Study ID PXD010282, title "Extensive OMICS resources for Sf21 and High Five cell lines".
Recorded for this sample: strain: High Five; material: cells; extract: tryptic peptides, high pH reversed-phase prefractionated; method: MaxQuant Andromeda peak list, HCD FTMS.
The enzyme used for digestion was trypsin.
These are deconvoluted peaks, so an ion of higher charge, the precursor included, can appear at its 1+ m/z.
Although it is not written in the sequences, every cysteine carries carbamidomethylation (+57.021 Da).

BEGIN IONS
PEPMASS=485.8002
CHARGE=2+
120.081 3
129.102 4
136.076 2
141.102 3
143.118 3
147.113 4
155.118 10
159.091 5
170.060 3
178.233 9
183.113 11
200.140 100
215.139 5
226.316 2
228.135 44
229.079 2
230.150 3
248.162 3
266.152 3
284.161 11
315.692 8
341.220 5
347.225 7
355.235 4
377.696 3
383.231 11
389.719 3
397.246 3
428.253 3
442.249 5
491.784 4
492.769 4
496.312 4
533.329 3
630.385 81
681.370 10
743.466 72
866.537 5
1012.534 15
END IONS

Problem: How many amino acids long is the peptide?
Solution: The peptide is 9 residues long.

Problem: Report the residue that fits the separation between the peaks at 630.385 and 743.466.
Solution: Difference 113.081, in line with leucine or isoleucine (L/I) (residue mass 113.084).

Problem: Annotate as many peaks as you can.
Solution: 129.10 y1-H2O | 147.11 y1 | 200.14 a2 | 215.14 y4-NH3++ | 228.14 b2 | 230.15 y2-H2O | 248.16 y2 | 266.15 internal PSV-H2O | 284.16 internal PSV | 315.69 y6++ | 341.22 b3 | 347.23 y3 | 383.23 internal PSVV | 397.25 internal LPSV | 533.33 y5 | 630.39 y6 | 743.47 y7

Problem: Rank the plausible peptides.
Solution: NILPSVVTK
Assignment confidence: 99%
Lower-ranked matches: n/a

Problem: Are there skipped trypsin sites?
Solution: No site was missed.

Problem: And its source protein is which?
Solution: Ubiquitin-like modifier-activating enzyme ATG7 (LOC113503546, A0A7E5WKR8, Trichoplusia ni), residues 285 to 293.